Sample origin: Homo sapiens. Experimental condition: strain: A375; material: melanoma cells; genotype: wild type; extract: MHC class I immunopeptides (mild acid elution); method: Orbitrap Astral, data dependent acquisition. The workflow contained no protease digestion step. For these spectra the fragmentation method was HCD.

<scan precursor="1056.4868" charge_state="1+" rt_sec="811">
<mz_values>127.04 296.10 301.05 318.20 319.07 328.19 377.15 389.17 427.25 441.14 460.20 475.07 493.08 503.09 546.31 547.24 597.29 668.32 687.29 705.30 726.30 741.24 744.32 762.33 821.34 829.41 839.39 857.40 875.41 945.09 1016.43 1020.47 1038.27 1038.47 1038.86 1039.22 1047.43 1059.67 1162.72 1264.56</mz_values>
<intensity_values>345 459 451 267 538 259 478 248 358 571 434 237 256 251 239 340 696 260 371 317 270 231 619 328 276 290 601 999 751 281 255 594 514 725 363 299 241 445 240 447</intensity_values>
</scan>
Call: ATDTASGTGLY (99%)
PTMs: none; Formula: C44H69N11O19; Theoretical neutral mass: 1055.4771 Da; Mass error: +2.3 ppm; Share of listed intensity explained: 38%; Backbone bonds with an ion: 6 of 10; Protein match: Zinc finger protein 574 (ZNF574, Q6ZN55); Observed mass: 1055.480 Da
Identified fragments:
m/z 389.17: b4
m/z 460.20: b5
m/z 547.24: b6
m/z 597.29: y6
m/z 668.32: y7
m/z 687.29: b8-H2O
m/z 705.30: b8
m/z 744.32: b9-H2O
m/z 762.33: b9
m/z 857.40: b10-H2O
m/z 875.41: b10
m/z 1038.47: parent-H2O